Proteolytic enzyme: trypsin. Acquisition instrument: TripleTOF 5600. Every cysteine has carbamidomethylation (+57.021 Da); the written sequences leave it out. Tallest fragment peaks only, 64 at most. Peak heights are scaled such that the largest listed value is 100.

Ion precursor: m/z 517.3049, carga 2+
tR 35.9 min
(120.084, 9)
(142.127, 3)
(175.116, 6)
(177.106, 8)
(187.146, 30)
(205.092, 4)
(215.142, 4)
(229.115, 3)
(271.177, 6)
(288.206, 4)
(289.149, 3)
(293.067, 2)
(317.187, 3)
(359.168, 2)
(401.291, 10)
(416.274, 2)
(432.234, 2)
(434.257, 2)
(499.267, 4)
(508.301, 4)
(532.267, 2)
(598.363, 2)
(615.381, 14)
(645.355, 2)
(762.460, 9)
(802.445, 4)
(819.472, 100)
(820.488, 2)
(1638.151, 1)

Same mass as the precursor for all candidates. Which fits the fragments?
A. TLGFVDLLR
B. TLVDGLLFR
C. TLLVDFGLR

Answer A: TLGFVDLLR. Matched b and y fragment ions: 7 for A, 3 for B and 4 for C.

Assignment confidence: 0.99
Matched peaks:
- 120.084: immonium F
- 175.116: y1+
- 187.146: a2+
- 215.142: b2+
- 271.177: y2-NH3+
- 288.206: y2+
- 401.291: y3+
- 508.301: prec-H2O++
- 598.363: y5-NH3+
- 615.381: y5+
- 762.460: y6+
- 802.445: y7-NH3+
- 819.472: y7+